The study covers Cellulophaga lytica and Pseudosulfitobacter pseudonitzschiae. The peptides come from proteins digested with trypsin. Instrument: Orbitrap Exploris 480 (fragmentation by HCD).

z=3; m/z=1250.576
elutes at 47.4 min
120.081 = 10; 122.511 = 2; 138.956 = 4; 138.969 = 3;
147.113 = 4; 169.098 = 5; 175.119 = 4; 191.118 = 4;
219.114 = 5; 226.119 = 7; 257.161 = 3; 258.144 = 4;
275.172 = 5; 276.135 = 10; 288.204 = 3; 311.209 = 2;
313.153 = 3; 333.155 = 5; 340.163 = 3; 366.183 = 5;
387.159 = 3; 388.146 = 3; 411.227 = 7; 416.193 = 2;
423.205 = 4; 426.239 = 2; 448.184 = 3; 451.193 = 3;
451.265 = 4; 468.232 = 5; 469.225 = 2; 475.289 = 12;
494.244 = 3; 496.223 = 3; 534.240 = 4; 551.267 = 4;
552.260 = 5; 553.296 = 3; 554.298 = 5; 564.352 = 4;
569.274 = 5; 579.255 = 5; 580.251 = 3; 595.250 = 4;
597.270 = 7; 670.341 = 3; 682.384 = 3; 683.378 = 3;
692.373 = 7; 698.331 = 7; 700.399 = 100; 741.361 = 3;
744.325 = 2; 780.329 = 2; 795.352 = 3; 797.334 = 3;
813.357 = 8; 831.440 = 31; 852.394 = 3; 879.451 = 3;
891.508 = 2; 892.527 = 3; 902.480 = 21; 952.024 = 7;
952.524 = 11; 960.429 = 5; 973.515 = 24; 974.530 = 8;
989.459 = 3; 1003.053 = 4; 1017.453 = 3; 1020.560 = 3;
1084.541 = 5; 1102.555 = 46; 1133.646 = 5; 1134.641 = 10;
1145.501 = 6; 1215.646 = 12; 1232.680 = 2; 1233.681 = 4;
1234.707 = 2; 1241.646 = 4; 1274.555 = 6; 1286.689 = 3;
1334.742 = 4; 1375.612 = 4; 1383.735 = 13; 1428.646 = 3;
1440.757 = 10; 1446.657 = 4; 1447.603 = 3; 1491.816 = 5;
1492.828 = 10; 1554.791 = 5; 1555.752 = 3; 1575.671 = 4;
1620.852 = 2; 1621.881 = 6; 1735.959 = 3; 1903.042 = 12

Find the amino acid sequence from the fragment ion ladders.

The precursor ion (m/z 1250.576, charge 3+) has a neutral mass of 3748.706 Da.

The y ladder begins at 19.018 (water plus a proton) and is read from the C-terminus:
y1 147.113: +128.095 = K
y2 275.172: +128.059 = Q
y4 475.289: +200.117 = a gap that may be L/I + S, or T + V (this step gives no order)
y6 700.399: +225.110 = a gap that may be P + Q (this step gives no order)
y7 831.440: +131.041 = M
y8 902.480: +71.040 = A
y9 973.515: +71.035 = A
y10 1102.555: +129.040 = E
y11 1215.646: +113.091 = L/I
y12 1286.689: +71.043 = A
y13 1383.735: +97.046 = P
y14 1440.757: +57.022 = G
y15 1554.791: +114.034 = N
Step from the final y ion to the whole peptide (MH+): 2194.92 = an unassigned stretch

From the N-terminus, the b series, with one proton (1.007) as its origin:
b2 219.114: +218.107 = a gap that may be A + F (this step gives no order)
b3 366.183: +147.069 = F
b4 494.244: +128.061 = Q
b5 551.267: +57.023 = G
b6 698.331: +147.064 = F
b7 813.357: +115.026 = D
b8 960.429: +147.072 = F
b9 1017.453: +57.024 = G
b10 1145.501: +128.048 = Q
b11 1274.555: +129.054 = E
b12 1375.612: +101.057 = T
b13 1446.657: +71.045 = A

Joining the ladders at b 1446.657 and y 1554.791: 749.27 = an unassigned stretch

Sequence with mass gaps: (218.107 Da)FQGFDFGQETA(749.27 Da)NGPALEAAM(225.110 Da)(200.117 Da)QK. Read L as L or I.

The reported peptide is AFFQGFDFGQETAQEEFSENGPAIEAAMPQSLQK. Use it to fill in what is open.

AF weighs 218.106, for the gap of 218.107.
QEEFSE weighs 749.287, for the gap of 749.27.
PQ weighs 225.111, for the gap of 225.110.
SL weighs 200.116, for the gap of 200.117.
Peptide mass: 3748.699 Da (calculated).

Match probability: 0.99
What each peak is: y1 (147.113) | y2 (275.172) | y4 (475.289) | y6 (700.399) | y7 (831.440) | y8 (902.480) | y9 (973.515) | y10 (1102.555) | y11 (1215.646) | y12 (1286.689) | y13 (1383.735) | y13(2+) (692.373) | y14 (1440.757) | y15 (1554.791) | b2 (219.114) | b3 (366.183) | b4 (494.244) | b5 (551.267) | b6 (698.331) | b7 (813.357) | b8 (960.429) | b9 (1017.453) | b10 (1145.501) | b11 (1274.555) | b12 (1375.612) | b13 (1446.657) | y2-H2O (257.161) | y2-NH3 (258.144) | y6-H2O (682.384) | y6-NH3 (683.378) | y10-H2O (1084.541) | b5-NH3 (534.240) | b7-H2O (795.352) | b13-H2O (1428.646) | a2 (191.118) | a6 (670.341) | a9 (989.459) | internal-PA (169.098) | internal-PQ (226.119) | internal-FQ (276.135) | internal-PQS (313.153) | internal-FQG (333.155) | internal-NGPA (340.163) | internal-SENG (388.146) | internal-PAIE (411.227) | internal-FFQ (423.205) | internal-PQSL (426.239) | internal-QGFD (448.184) | internal-PAIEAA (553.296) | internal-PQSLQ (554.298) | imm(F) (120.081)